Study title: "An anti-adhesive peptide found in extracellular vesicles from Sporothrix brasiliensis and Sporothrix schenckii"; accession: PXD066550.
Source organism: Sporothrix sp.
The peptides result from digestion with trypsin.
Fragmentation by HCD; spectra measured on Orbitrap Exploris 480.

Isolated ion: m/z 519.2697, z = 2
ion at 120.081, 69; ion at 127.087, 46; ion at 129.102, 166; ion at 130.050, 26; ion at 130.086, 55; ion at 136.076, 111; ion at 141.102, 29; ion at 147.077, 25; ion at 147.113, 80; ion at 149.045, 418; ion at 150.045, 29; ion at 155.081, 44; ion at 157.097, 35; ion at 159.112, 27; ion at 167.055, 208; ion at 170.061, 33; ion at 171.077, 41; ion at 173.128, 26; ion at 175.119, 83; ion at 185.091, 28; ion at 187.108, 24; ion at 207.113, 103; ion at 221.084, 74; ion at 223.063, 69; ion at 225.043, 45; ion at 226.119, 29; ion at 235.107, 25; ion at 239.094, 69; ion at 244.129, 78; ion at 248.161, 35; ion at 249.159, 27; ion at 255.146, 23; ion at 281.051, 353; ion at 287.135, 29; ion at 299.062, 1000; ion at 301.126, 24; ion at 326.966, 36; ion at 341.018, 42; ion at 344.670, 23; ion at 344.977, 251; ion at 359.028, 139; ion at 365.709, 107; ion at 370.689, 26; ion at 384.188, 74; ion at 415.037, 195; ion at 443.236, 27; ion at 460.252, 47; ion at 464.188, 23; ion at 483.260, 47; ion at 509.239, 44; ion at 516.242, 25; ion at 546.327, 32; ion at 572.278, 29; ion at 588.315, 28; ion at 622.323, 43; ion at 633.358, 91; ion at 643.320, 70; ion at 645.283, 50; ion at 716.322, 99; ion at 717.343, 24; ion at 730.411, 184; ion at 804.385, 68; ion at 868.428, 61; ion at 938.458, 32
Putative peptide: VSTQLGSSMK [0.90]
Theoretical neutral mass: 1036.5223 Da
Mass error: +2.5 ppm
Cleavages seen: 5 of 9
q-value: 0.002
Order not shown by the fragments: T3-Q4, G6-M9
Ion assignments:
y1-H2O 129.102
y1-NH3 130.086
y1 147.113
a2 159.112
b2 187.108
y5 509.239
y6 622.323
y9 938.458